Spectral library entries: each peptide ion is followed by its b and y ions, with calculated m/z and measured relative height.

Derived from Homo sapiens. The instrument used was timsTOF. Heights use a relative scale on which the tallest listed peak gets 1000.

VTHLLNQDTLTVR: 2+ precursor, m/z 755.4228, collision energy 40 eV
274.187[416] y2
338.182[486] b3
451.266[1000] b4
488.319[301] y4
564.350[468] b5
589.367[312] y5
678.393[497] b6
704.394[231] y6
806.452[231] b7
832.452[156] y7
921.479[191] b8
946.495[647] y8
1059.579[116] y9
1172.663[202] y10
1410.770[191] y12

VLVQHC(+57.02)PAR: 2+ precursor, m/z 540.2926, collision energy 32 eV
312.228[496] b3
503.239[851] y4
640.298[1000] y5
737.376[370] b6
768.357[992] y6
834.429[693] b7
867.425[732] y7
980.509[472] y8

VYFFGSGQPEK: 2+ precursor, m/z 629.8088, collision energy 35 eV
263.139[518] b2
276.155[406] y2
373.208[594] y3
410.207[518] b3
501.267[287] y4
558.288[748] y5
645.320[531] y6
702.342[1000] y7
849.410[518] y8
996.479[636] y9
1159.542[63] y10

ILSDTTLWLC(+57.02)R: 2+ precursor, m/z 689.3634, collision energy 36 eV
227.175[517] b2
314.207[344] b3
429.234[185] b4
448.234[689] y3
530.282[324] b5
631.330[397] b6
634.313[517] y4
747.397[656] y5
848.445[497] y6
949.492[132] y7
1064.519[371] y8
1151.551[1000] y9
1264.635[212] y10

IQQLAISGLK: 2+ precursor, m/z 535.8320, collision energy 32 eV
242.150[281] b2
317.218[235] y3
370.208[239] b3
404.250[407] y4
483.293[395] b4
517.334[615] y5
554.330[174] b5
588.372[1000] y6
701.456[226] y7
811.467[150] b8
829.514[746] y8
957.573[242] y9

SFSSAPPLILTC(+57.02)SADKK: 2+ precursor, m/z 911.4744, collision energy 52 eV
235.108[1000] b2
322.140[362] b3
480.209[440] b5
577.262[454] b6
708.334[319] y6
787.398[305] b8
809.382[92] y7
922.466[390] y8
1035.550[333] y9
1148.634[277] y10
1245.687[454] y11
1342.740[163] y12
1413.777[64] y13

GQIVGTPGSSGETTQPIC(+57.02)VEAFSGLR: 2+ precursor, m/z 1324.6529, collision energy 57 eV
455.261[753] b5
556.309[153] b6
579.325[341] y5
650.362[988] y6
779.405[1000] y7
1151.588[659] y10
1248.641[212] y11

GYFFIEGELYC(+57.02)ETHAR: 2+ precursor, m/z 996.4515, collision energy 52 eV
246.156[550] y2
368.160[1000] b3
383.215[840] y3
484.263[604] y4
515.229[668] b4
613.305[396] y5
773.336[266] y6
814.377[148] b7
936.399[231] y7
943.420[349] b8
1049.483[314] y8
1178.526[142] y9
1235.547[53] y10
1364.590[249] y11
1477.674[396] y12

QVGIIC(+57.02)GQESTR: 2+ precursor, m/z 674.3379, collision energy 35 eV
228.134[726] b2
363.199[511] y3
398.240[474] b4
492.241[319] y4
511.324[511] b5
620.300[259] y5
677.321[748] y6
728.376[771] b7
837.352[400] y7
950.436[1000] y8
985.477[67] b9
1120.542[489] y10

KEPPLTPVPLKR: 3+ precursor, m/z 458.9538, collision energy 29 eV
303.214[226] y2
355.198[327] b3
416.298[452] y3
452.250[396] b4
513.351[1000] y4
559.358[369] y10++
565.334[207] b5
612.419[313] y5
666.382[323] b6
709.472[410] y6
810.520[323] y7
923.604[41] y8

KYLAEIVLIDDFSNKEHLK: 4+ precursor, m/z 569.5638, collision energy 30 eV
397.256[910] y3
476.287[570] b4
605.329[1000] b5
616.799[670] y10++
673.341[550] y11++
718.413[730] b6
729.883[690] y12++
768.436[720] y6
779.417[890] y13++
817.482[560] b7
855.468[810] y7
930.566[910] b8
1002.537[830] y8
1345.675[440] y11

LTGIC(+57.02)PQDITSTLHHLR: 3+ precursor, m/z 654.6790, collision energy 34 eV
288.203[346] y2
425.262[251] y3
539.312[330] y9++
545.275[173] b5
562.321[201] y4
675.405[425] y5
709.381[1000] y12++
769.388[492] b14++
776.453[201] y6
789.396[257] y13++
845.938[419] y14++
863.485[665] y7
874.449[436] y15++
885.413[464] b8
964.532[531] y8
998.498[486] b9
1077.616[346] y9
1192.643[56] y10
1320.702[318] y11
1417.755[207] y12